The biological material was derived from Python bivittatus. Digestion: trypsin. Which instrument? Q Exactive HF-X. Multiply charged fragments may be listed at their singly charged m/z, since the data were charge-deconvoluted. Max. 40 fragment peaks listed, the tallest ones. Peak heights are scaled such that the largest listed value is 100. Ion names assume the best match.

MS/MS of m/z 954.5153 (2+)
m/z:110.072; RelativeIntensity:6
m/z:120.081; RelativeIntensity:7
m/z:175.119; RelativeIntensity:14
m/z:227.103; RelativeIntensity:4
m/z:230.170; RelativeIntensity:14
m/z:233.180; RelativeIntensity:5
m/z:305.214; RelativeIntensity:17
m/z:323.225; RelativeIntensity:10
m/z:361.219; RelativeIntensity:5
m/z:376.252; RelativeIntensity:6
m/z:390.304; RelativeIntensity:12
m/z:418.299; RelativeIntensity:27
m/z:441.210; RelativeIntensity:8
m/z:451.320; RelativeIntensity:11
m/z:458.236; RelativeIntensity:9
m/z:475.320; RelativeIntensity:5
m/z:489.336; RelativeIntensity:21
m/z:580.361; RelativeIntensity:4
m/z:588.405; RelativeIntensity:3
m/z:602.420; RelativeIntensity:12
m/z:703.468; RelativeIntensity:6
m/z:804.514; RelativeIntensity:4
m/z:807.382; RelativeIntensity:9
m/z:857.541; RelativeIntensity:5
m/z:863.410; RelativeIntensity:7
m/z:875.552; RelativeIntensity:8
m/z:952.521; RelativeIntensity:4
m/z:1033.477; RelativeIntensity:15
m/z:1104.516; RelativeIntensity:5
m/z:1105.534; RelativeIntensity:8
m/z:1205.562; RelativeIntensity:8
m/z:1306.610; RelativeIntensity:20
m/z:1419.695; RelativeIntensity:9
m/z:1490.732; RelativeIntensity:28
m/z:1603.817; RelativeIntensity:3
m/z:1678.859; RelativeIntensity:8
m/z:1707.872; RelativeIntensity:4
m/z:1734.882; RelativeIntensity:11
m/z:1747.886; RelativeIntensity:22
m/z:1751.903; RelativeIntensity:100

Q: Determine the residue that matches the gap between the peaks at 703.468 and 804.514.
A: The gap is 101.046, which matches threonine (T), residue mass 101.048.

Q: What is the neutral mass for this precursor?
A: By the relation M = (m/z − 1.00728) × 2, M is 1907.016 Da.

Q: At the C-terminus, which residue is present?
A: It is arginine (R).

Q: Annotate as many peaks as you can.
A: 1490.732 -> y(14), 418.299 -> b(1), 489.336 -> b(2), 1306.610 -> y(12), 305.214 -> intact tag, 1033.477 -> y(9), 175.119 -> y(1), 390.304 -> a(1), 602.420 -> b(3), 1419.695 -> y(13), 807.382 -> y(7), 458.236 -> y(4), 1205.562 -> y(11), 875.552 -> b(6), 441.210 -> y(4)-NH3, 120.081 -> F immonium, 703.468 -> b(4), 1104.516 -> y(10), 857.541 -> b(6)-H2O, 227.103 -> internal PE, 804.514 -> b(5)

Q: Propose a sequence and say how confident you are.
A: {"[TMTpro]-IAITTAPEMAFPGER": "secure, 99%"}

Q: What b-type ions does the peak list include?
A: b1, b2, b3, b4, b5 and b6.

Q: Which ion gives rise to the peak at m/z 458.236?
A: The signal at m/z 458.236 is annotated y(4): the last 4 residues (PGER), charge 1+.